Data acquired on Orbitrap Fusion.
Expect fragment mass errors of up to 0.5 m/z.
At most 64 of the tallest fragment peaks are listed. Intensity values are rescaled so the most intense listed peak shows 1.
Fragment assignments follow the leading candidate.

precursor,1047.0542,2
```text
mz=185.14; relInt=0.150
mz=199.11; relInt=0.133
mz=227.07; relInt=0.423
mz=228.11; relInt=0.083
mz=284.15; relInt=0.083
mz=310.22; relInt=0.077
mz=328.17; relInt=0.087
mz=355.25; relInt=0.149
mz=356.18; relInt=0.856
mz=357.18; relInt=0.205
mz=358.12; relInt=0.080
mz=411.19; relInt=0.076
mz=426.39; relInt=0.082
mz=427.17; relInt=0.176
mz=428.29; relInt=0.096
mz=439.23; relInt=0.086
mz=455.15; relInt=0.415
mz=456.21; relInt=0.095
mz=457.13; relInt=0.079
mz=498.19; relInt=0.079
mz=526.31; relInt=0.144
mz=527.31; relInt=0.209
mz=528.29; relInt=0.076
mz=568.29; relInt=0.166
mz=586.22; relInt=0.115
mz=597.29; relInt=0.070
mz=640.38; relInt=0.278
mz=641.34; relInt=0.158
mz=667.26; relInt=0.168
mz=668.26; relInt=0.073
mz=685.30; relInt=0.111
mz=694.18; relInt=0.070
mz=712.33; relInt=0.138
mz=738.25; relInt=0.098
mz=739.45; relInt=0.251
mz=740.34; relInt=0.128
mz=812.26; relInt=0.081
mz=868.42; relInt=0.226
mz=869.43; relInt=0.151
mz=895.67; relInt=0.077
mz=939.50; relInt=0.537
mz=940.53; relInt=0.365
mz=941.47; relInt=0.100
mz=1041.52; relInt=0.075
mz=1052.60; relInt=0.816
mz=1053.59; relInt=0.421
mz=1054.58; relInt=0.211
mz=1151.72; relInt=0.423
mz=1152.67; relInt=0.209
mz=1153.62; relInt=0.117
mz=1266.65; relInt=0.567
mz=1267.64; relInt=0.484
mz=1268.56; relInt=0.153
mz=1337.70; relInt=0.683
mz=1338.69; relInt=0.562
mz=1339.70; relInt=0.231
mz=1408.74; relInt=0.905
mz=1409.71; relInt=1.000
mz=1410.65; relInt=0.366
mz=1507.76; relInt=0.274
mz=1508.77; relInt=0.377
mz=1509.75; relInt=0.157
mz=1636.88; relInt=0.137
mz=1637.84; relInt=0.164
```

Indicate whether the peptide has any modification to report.
Yes, this peptide carries a heavy SILAC label on R20.

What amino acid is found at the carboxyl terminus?
It is arginine (R).

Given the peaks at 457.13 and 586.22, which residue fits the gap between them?
The spacing of 129.09 matches glutamate (E), whose residue mass is 129.04.

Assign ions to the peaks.
y1	185.14
y2	284.15
y3	355.25
y5	527.31
y6	640.38
y7	739.45
y8	868.42
y9	939.50
y10	1052.60
y11	1151.72
y12	1266.65
y13	1337.70
y14	1408.74
y15	1507.76
y16	1636.88
b3	328.17
b4	457.13
b5	586.22
b6	685.30
b10	1041.52
b3-H2O	310.22
b4-H2O	439.23
b6-H2O	667.26
b7-H2O	738.25
y5 13C	528.29
y7 13C	740.34
y8 13C	869.43
y9 13C	940.53
y10 13C	1053.59
y11 13C	1152.67
y12 13C	1267.64
y13 13C	1338.69
y14 13C	1409.71
y16 13C	1637.84

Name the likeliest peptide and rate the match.
ETPEEVAADVLAEVITAAVR[Label:13C(6)15N(4)], 0.99

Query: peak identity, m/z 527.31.
m/z 527.31 is identified as y5, representing the last 5 residues (TAAVR), charge 1+.